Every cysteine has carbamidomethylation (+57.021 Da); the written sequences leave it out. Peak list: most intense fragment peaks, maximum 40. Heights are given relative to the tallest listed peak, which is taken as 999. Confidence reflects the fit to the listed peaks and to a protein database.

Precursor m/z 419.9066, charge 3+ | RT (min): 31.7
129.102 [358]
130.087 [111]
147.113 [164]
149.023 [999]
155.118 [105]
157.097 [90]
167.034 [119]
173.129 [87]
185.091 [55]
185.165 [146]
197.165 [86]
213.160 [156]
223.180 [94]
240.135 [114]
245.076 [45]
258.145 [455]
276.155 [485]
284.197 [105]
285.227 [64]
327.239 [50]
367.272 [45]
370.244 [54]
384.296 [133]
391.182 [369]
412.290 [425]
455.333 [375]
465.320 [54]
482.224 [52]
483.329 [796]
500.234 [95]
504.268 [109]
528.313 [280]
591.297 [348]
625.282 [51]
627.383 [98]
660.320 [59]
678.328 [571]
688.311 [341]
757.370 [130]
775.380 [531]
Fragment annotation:
147.113	y1+ +K
276.155	y2+ +E
391.182	y3+ +D
504.268	y4+ +I
591.297	y5+ +S
678.328	y6+ +S
775.380	y7+ +P
412.290	b4+
483.329	b5+ +A
129.102	y1-H2O+
130.087	y1-NH3+
258.145	y2-H2O+
660.320	y6-H2O+
757.370	y7-H2O+
465.320	b5-H2O+
384.296	a4+
455.333	a5+
157.097	int PS-CO
185.091	int PS
245.076	int DE
284.197	int LGL
500.234	int PSSID
Best hit: KLGLAPSSIDEK
Confidence: 0.99
Close rivals: none
Modified residues: none; Calculated mass: 1256.6976 Da; Error: +0.3 ppm; Intensity explained: 67%; Cleavages seen: 8 of 11; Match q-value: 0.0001; Species: Plasmodium falciparum; Measured neutral mass: 1256.698 Da; Order not shown by the fragments: K1-L4

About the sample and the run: The sample derives from Plasmodium falciparum 3D7. Sample conditions: strain: 3D7; material: schizont-stage parasites (saponin-lysed infected erythrocytes); treatment: vehicle (DMSO); time: 11 hours labelling, 34 to 45 hours post-invasion; medium: RPMI 1640 with Albumax II; extract: YnMyr-labelled proteins, neutravidin enriched. For digestion, trypsin was used. Instrument for these spectra: Q Exactive.